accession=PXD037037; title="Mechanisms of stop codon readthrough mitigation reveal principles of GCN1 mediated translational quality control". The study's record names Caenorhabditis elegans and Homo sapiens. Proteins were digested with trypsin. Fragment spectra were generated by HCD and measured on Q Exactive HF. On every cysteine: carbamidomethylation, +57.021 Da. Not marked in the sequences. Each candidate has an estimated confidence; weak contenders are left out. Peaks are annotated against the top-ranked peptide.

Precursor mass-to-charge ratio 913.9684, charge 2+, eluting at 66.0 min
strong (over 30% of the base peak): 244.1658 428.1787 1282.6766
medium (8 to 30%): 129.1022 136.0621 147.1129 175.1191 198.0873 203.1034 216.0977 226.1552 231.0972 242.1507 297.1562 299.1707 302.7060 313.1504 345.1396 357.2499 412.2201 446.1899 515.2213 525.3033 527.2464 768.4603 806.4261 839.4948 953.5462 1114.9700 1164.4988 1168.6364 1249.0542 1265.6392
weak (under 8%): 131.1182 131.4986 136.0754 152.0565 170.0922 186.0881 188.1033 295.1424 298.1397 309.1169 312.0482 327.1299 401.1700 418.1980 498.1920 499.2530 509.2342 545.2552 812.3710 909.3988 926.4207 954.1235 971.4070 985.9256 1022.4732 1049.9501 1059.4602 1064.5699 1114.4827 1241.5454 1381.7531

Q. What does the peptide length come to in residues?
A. Peptide length = 17 residues.

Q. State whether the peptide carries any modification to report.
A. No, none.

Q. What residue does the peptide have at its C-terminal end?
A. That is lysine (K).

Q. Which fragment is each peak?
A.
147.1129	y1
244.1658	y2
357.2499	y3
768.4603	y7
839.4948	y8
953.5462	y9
1168.6364	y11
1282.6766	y12
1381.7531	y13
231.0972	b2
345.1396	b3
446.1899	b4
545.2552	b5
1059.4602	b10
129.1022	y1-H2O
226.1552	y2-H2O
1064.5699	y10-NH3
1265.6392	y12-NH3
327.1299	b3-H2O
428.1787	b4-H2O
527.2464	b5-H2O
971.4070	b9-NH3
203.1034	a2
186.0881	int NA
188.1033	int NT-CO
198.0873	int NT-H2O
216.0977	int NT
295.1424	int PSQ-H2O
313.1504	int PSQ
412.2201	int PSQV
525.3033	int PSQVI

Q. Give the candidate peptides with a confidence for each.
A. TENTVNSQNAPSQVIPK
Certainty: near certain

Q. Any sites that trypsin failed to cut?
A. The peptide contains none.

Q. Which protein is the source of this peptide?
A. NADH dehydrogenase [ubiquinone] 1 alpha subcomplex subunit 1 (B0205.13, Q336L1, Caenorhabditis elegans), residues 71 to 87.

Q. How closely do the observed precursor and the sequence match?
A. Against the calculated m/z of 913.9658, the error is +2.9 ppm.

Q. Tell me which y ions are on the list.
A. y1, y2, y3, y7, y8, y9, y11, y12 and y13.